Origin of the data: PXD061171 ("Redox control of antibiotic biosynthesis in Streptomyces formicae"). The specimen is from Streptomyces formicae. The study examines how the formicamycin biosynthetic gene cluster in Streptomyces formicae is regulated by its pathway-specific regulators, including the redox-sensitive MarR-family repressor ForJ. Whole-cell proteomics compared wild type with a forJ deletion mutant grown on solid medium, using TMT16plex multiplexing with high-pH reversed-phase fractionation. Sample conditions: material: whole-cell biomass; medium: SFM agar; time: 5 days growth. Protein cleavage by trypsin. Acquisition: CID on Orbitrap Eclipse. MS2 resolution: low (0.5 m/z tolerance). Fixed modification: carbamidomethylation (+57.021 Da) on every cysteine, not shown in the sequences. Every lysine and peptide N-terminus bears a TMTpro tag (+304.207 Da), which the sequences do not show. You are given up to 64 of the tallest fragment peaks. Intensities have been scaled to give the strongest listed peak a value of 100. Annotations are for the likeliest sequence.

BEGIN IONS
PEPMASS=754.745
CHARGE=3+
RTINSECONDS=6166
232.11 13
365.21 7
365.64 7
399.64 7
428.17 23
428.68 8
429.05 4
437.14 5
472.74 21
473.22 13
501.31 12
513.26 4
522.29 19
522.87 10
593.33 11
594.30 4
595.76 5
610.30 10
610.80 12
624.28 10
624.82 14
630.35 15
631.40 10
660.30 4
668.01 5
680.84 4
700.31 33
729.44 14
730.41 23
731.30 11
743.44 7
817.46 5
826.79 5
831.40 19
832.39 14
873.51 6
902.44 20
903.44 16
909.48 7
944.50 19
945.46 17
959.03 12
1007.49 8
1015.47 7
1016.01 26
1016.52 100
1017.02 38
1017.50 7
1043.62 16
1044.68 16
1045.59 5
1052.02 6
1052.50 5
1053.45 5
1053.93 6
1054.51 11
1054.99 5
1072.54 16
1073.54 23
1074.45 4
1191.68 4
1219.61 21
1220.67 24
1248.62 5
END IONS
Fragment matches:
232.11: y2
593.33: y5
730.41: y6
365.64: y6²⁺
831.40: y7
902.44: y8
1015.47: y9
1072.54: y10
1219.61: y11
610.80: y11²⁺
660.30: y12²⁺
501.31: b2
630.35: b3
729.44: b4
873.51: b6
944.50: b7
472.74: b7²⁺
1043.62: b8
522.29: b8²⁺
595.76: b9²⁺
624.82: b10²⁺
680.84: b11²⁺
909.48: b15²⁺
959.03: b16²⁺
1016.52: b17²⁺
1044.68: b18²⁺
1054.51: y10-H2O
594.30: y5 13C
731.30: y6 13C
Top candidate: PVEVSGAVFGLATHFVDGR - 99%
Modified residues: only the fixed ones | Calculated monoisotopic mass: 2261.2129 Da | Intensity explained: 54% | Bonds covered: 16 of 18 | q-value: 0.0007 | Source protein: Large membrane protein (KY5_2145, A0A291Q6P5) | Taxon: Streptomyces formicae | Precursor neutral mass: 2261.213 Da | Stretches of unproven order: P1-V2, S5-G6